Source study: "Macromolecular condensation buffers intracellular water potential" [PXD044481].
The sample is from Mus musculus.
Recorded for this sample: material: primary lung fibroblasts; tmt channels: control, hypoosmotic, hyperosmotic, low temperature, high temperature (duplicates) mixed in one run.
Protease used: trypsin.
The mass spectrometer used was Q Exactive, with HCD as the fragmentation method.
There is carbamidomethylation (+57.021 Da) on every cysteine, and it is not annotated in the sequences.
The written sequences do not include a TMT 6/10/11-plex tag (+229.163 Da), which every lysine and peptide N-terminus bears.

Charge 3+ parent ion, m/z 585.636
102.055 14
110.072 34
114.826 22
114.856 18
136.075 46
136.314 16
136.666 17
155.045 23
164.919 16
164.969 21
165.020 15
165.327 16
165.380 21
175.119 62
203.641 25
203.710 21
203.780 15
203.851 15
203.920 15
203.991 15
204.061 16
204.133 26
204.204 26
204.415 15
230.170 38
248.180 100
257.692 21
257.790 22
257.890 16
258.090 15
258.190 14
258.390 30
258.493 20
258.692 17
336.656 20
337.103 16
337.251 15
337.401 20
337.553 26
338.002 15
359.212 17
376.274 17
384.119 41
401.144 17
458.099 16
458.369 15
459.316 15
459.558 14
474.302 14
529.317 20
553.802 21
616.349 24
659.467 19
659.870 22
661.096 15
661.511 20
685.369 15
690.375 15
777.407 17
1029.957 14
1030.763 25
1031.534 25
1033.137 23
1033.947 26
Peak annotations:
175.119: y1 +R
474.302: y4 +TVV
690.375: y6 +SE
777.407: y7 +S
359.212: b1 +E
529.317: b3 +IG
616.349: b4 +S
685.369: b5-H2O
102.055: imm(E)
230.170: cleaved tag
Hits: {"EIGSSTSSSSETVVR": "90%"}
Modified residues: only the fixed ones | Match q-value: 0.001 | Protein match: FERM domain-containing protein 6 (Frmd6, Q8C0V9) | Residues: 503-517 | Neutral mass: 1753.886 Da